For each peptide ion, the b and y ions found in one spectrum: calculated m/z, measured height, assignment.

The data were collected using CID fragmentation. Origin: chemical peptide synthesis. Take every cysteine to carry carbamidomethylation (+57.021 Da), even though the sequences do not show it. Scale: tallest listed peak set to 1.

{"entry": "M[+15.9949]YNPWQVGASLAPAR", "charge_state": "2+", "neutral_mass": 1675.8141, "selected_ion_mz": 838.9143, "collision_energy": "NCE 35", "peak_list": [[246.156,0.008,"y2"],[311.106,0.219,"b2"],[343.203,0.530,"y7 2+"],[343.209,0.530,"y3"],[414.246,0.365,"y4"],[421.248,0.006,"y9 2+"],[425.149,0.215,"b3"],[485.277,0.005,"y10 2+"],[522.202,0.022,"b4"],[527.330,0.113,"y5"],[578.317,0.020,"y11 2+"],[614.362,0.314,"y6"],[626.844,0.107,"y12 2+"],[683.865,0.278,"y13 2+"],[685.399,0.112,"y7"],[708.281,0.113,"b5"],[742.421,1.000,"y8"],[765.397,0.032,"y14 2+"],[841.489,0.011,"y9"],[935.408,0.547,"b7"],[969.548,0.235,"y10"],[992.429,0.058,"b8"],[1063.467,0.187,"b9"],[1150.499,0.084,"b10"],[1155.627,0.051,"y11"],[1252.680,0.897,"y12"],[1263.583,0.172,"b11"],[1334.620,0.481,"b12"],[1366.723,0.146,"y13"],[1431.673,0.013,"b13"],[1502.710,0.024,"b14"],[1529.786,0.010,"y14"]]}

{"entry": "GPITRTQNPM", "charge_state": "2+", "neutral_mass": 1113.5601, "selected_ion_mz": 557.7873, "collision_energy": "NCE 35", "peak_list": [[247.111,0.803,"y2"],[263.161,0.014,"b5 2+"],[268.166,0.033,"b3"],[361.154,0.167,"y3"],[369.213,0.025,"b4"],[373.684,0.001,"y6 2+"],[424.208,0.001,"y7 2+"],[434.735,0.064,"b8 2+"],[480.750,0.026,"y8 2+"],[483.262,0.259,"b9 2+"],[489.213,0.022,"y4"],[525.314,0.359,"b5"],[529.277,0.370,"y9 2+"],[590.260,0.050,"y5"],[626.362,0.048,"b6"],[746.361,0.094,"y6"],[754.421,0.263,"b7"],[847.409,0.210,"y7"],[868.464,1.000,"b8"],[960.493,0.034,"y8"],[965.516,0.004,"b9"]]}

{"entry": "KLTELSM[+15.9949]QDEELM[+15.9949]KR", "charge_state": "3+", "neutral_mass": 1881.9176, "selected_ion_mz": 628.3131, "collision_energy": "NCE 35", "peak_list": [[175.119,0.001,"y1"],[225.628,0.026,"y3 2+"],[242.186,0.047,"b2"],[282.170,0.031,"y4 2+"],[293.184,0.008,"b5 2+"],[303.214,0.026,"y2"],[343.234,0.027,"b3"],[346.692,0.036,"y5 2+"],[410.218,0.018,"b7 2+"],[411.213,0.151,"y6 2+"],[450.249,0.089,"y3"],[468.726,0.052,"y7 2+"],[472.277,0.045,"b4"],[474.247,0.015,"b8 2+"],[531.760,0.045,"b9 2+"],[532.756,0.032,"y8 2+"],[563.333,0.083,"y4"],[585.361,0.243,"b5"],[596.282,0.110,"b10 2+"],[649.789,0.124,"y10 2+"],[660.803,0.027,"b11 2+"],[672.393,0.066,"b6"],[692.376,0.067,"y5"],[706.331,0.162,"y11 2+"],[717.345,0.007,"b12 2+"],[770.853,0.123,"y12 2+"],[790.863,0.160,"b13 2+"],[819.428,0.022,"b7"],[821.377,1.000,"y13 2+"],[821.419,1.000,"y6"],[854.910,0.018,"b14 2+"],[877.919,0.868,"y14 2+"],[936.445,0.035,"y7"],[947.487,0.011,"b8"],[1062.514,0.062,"b9"],[1064.504,0.036,"y8"],[1191.556,0.010,"b10"],[1211.539,0.005,"y9"],[1298.572,0.001,"y10"],[1320.599,0.009,"b11"],[1433.683,0.002,"b12"]]}

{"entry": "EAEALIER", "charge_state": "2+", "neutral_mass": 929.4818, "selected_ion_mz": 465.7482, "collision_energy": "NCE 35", "peak_list": [[175.119,0.076,"y1"],[201.087,0.076,"b2"],[265.668,0.004,"y4 2+"],[301.187,0.003,"y5 2+"],[304.162,0.706,"y2"],[330.130,0.021,"b3"],[365.708,0.069,"y6 2+"],[401.167,0.016,"b4"],[401.227,0.016,"y7 2+"],[417.246,1.000,"y3"],[514.251,0.038,"b5"],[530.330,0.407,"y4"],[601.367,0.152,"y5"],[627.335,0.020,"b6"],[730.409,0.064,"y6"],[756.377,0.011,"b7"],[801.446,0.005,"y7"]]}

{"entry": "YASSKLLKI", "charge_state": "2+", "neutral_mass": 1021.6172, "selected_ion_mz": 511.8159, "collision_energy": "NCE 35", "peak_list": [[235.108,0.536,"b2"],[260.197,0.213,"y2"],[269.137,0.002,"b5 2+"],[307.734,0.010,"y5 2+"],[322.140,0.082,"b3"],[351.250,0.008,"y6 2+"],[373.281,0.096,"y3"],[382.221,0.005,"b7 2+"],[394.766,0.510,"y7 2+"],[409.172,0.018,"b4"],[430.284,0.250,"y8 2+"],[446.269,0.427,"b8 2+"],[486.365,0.120,"y4"],[537.267,0.047,"b5"],[614.460,0.084,"y5"],[650.351,0.122,"b6"],[701.492,0.167,"y6"],[763.435,0.626,"b7"],[788.524,1.000,"y7"],[859.561,0.120,"y8"],[891.530,0.106,"b8"]]}

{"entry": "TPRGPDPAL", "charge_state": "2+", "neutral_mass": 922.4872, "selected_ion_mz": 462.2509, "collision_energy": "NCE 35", "peak_list": [[132.102,0.006,"y1"],[199.108,0.009,"b2"],[203.139,0.027,"y2"],[255.145,0.001,"b5 2+"],[300.192,0.485,"y3"],[312.659,0.009,"b6 2+"],[355.209,0.028,"b3"],[361.185,0.116,"b7 2+"],[363.201,0.001,"y7 2+"],[396.704,1.000,"b8 2+"],[411.727,0.054,"y8 2+"],[412.230,0.054,"b4"],[415.219,0.007,"y4"],[509.283,0.006,"b5"],[512.271,0.004,"y5"],[569.293,0.027,"y6"],[624.310,0.754,"b6"],[721.363,0.041,"b7"],[725.394,0.020,"y7"],[792.400,0.163,"b8"],[822.447,0.003,"y8"]]}

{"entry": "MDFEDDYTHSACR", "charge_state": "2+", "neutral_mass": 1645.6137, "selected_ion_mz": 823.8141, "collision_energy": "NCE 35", "peak_list": [[247.075,0.016,"b2"],[335.150,0.039,"y2"],[366.166,0.011,"y6 2+"],[394.143,0.065,"b3"],[406.187,0.075,"y3"],[447.698,0.015,"y7 2+"],[493.219,0.338,"y4"],[505.211,0.038,"y8 2+"],[523.186,0.044,"b4"],[562.725,0.079,"y9 2+"],[577.708,0.001,"b9 2+"],[621.224,0.003,"b10 2+"],[627.246,0.053,"y10 2+"],[630.278,0.426,"y5"],[638.213,0.084,"b5"],[700.780,1.000,"y11 2+"],[731.325,0.355,"y6"],[753.240,0.079,"b6"],[758.294,0.175,"y12 2+"],[894.389,0.312,"y7"],[916.303,0.045,"b7"],[1009.416,0.288,"y8"],[1017.351,0.044,"b8"],[1124.443,0.286,"y9"],[1154.410,0.155,"b9"],[1241.442,0.061,"b10"],[1253.485,0.090,"y10"],[1312.479,0.039,"b11"],[1400.554,0.025,"y11"],[1472.509,0.037,"b12"],[1515.580,0.017,"y12"]]}

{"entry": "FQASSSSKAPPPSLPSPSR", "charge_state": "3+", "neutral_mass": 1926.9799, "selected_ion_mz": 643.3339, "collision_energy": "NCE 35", "peak_list": [[262.151,0.002,"y2"],[272.148,0.037,"y5 2+"],[276.134,0.123,"b2"],[328.690,0.009,"y6 2+"],[347.171,0.043,"b3"],[359.204,0.017,"y3"],[372.206,0.001,"y7 2+"],[412.201,0.004,"b8 2+"],[420.732,0.024,"y8 2+"],[434.203,0.020,"b4"],[446.236,0.018,"y4"],[447.719,0.018,"b9 2+"],[469.259,0.138,"y9 2+"],[496.246,0.077,"b10 2+"],[517.785,1.000,"y10 2+"],[521.235,0.014,"b5"],[543.289,0.422,"y5"],[544.772,0.180,"b11 2+"],[553.304,0.058,"y11 2+"],[593.299,0.038,"b12 2+"],[608.267,0.025,"b6"],[617.351,0.033,"y12 2+"],[636.815,0.007,"b13 2+"],[656.373,0.029,"y6"],[660.867,0.059,"y13 2+"],[693.357,0.268,"b14 2+"],[695.299,0.028,"b7"],[704.383,0.100,"y14 2+"],[743.405,0.045,"y7"],[747.899,0.082,"y15 2+"],[785.399,0.009,"b16 2+"],[791.415,0.275,"y16 2+"],[823.394,0.036,"b8"],[833.925,0.010,"b17 2+"],[840.457,0.172,"y8"],[877.441,0.027,"b18 2+"],[894.432,0.444,"b9"],[937.510,0.119,"y9"],[991.484,0.043,"b10"],[1034.563,0.045,"y10"],[1088.537,0.003,"b11"],[1105.600,0.007,"y11"],[1185.590,0.001,"b12"],[1272.622,0.006,"b13"],[1385.706,0.028,"b14"],[1407.759,0.001,"y14"]]}

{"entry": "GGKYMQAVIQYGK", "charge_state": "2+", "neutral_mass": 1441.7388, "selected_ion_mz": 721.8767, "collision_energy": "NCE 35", "peak_list": [[204.134,0.020,"y2"],[243.145,0.081,"b3"],[333.157,0.002,"b6 2+"],[354.208,0.015,"y6 2+"],[367.198,0.310,"y3"],[406.208,0.316,"b4"],[418.210,0.008,"b8 2+"],[453.756,0.007,"y8 2+"],[495.256,0.337,"y4"],[519.276,0.038,"y9 2+"],[537.249,0.403,"b5"],[608.340,0.739,"y5"],[620.313,0.062,"b11 2+"],[664.855,0.803,"y11 2+"],[665.308,0.803,"b6"],[693.366,0.075,"y12 2+"],[707.409,0.416,"y6"],[736.345,0.174,"b7"],[778.446,0.766,"y7"],[835.413,0.493,"b8"],[906.504,0.572,"y8"],[948.497,0.536,"b9"],[1037.545,1.000,"y9"],[1076.556,0.338,"b10"],[1200.608,0.726,"y10"],[1239.619,0.250,"b11"],[1296.641,0.101,"b12"]]}

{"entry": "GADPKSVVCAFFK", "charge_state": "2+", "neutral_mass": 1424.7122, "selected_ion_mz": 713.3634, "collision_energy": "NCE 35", "peak_list": [[244.093,0.005,"b3"],[294.181,0.022,"y2"],[328.174,0.002,"b7 2+"],[341.146,0.008,"b4"],[441.250,0.019,"y3"],[457.724,0.010,"b9 2+"],[469.241,0.007,"b5"],[479.247,0.007,"y8 2+"],[493.242,0.010,"b10 2+"],[512.287,0.021,"y4"],[543.294,0.034,"y9 2+"],[556.273,0.010,"b6"],[566.776,0.009,"b11 2+"],[591.821,1.000,"y10 2+"],[640.311,0.012,"b12 2+"],[649.334,0.023,"y11 2+"],[655.341,0.024,"b7"],[672.317,0.044,"y5"],[684.853,0.058,"y12 2+"],[754.409,0.014,"b8"],[771.386,0.071,"y6"],[870.454,0.053,"y7"],[914.440,0.008,"b9"],[957.486,0.222,"y8"],[985.477,0.033,"b10"],[1085.581,0.011,"y9"],[1132.546,0.036,"b11"],[1182.634,0.024,"y10"],[1279.614,0.040,"b12"],[1297.661,0.010,"y11"]]}

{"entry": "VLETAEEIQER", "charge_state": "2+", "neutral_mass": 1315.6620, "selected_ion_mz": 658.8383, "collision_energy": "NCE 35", "peak_list": [[213.160,0.279,"b2"],[304.162,0.514,"y2"],[342.202,0.265,"b3"],[402.198,0.113,"y6 2+"],[432.220,1.000,"y3"],[437.717,0.052,"y7 2+"],[443.250,0.422,"b4"],[514.287,0.514,"b5"],[545.304,0.973,"y4"],[552.762,0.291,"y9 2+"],[609.304,0.151,"y10 2+"],[643.330,0.767,"b6"],[674.347,0.611,"y5"],[772.372,0.220,"b7"],[803.389,0.939,"y6"],[874.427,0.479,"y7"],[885.456,0.268,"b8"],[975.474,0.472,"y8"],[1013.515,0.099,"b9"],[1104.517,0.278,"y9"],[1142.558,0.037,"b10"],[1217.601,0.019,"y10"]]}

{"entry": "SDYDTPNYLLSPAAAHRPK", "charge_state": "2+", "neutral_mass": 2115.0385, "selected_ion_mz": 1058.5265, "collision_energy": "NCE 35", "peak_list": [[366.130,0.008,"b3"],[400.267,0.058,"y3"],[467.764,0.004,"y9 2+"],[481.157,0.017,"b4"],[524.307,0.006,"y10 2+"],[537.326,0.123,"y4"],[580.849,0.002,"y11 2+"],[582.204,0.061,"b5"],[608.363,0.164,"y5"],[662.380,0.035,"y12 2+"],[679.257,0.136,"b6"],[679.400,0.136,"y6"],[719.402,0.116,"y13 2+"],[750.437,0.059,"y7"],[767.928,0.605,"y14 2+"],[793.300,0.013,"b7"],[847.490,1.000,"y8"],[934.522,0.974,"y9"],[956.363,0.096,"b8"],[1015.010,0.029,"y18 2+"],[1047.606,0.406,"y10"],[1069.447,0.053,"b9"],[1160.690,0.348,"y11"],[1182.531,0.126,"b10"],[1269.563,0.113,"b11"],[1323.753,0.105,"y12"],[1366.616,0.004,"b12"],[1437.653,0.074,"b13"],[1437.796,0.074,"y13"],[1508.690,0.038,"b14"],[1534.849,0.258,"y14"],[1579.728,0.040,"b15"],[1635.897,0.017,"y15"],[1716.786,0.078,"b16"],[1750.923,0.005,"y16"],[1872.887,0.074,"b17"]]}